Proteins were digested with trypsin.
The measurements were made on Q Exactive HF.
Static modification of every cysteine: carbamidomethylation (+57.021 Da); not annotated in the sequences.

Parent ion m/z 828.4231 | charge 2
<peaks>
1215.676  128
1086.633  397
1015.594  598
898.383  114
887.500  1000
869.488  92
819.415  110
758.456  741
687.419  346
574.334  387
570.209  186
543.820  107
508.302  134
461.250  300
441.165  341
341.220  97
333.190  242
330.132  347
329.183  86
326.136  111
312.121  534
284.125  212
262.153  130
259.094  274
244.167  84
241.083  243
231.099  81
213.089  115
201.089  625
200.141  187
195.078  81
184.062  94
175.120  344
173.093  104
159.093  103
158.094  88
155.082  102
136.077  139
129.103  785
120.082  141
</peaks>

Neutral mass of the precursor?
With 1.00728 as the proton mass, (m/z − 1.00728) × 2 = 1654.832 Da.

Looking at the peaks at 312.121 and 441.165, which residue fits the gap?
Spacing 129.044 -> glutamate (E), residue mass 129.043.

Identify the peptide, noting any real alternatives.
{"(pyro)-QEAEEAKEALLQASR": 0.99}

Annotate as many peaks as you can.
y8 887.500, y7 758.456, int EA 201.089, y9 1015.594, b3 312.121, y10 1086.633, y5 574.334, int EAE 330.132, y6 687.419, y1 175.120, b4 441.165, y4 461.250, int EE 259.094, b2 241.083, y3 333.190, a3 284.125, int AK 200.141, b5 570.209, y9²⁺ 508.302, y2 262.153, y11 1215.676, a2 213.089, b8 898.383, prec-H2O²⁺ 819.415, y10²⁺ 543.820, int EA-CO 173.093, y8-H2O 869.488, y1-NH3 158.094, int EAK 329.183, int EE-CO 231.099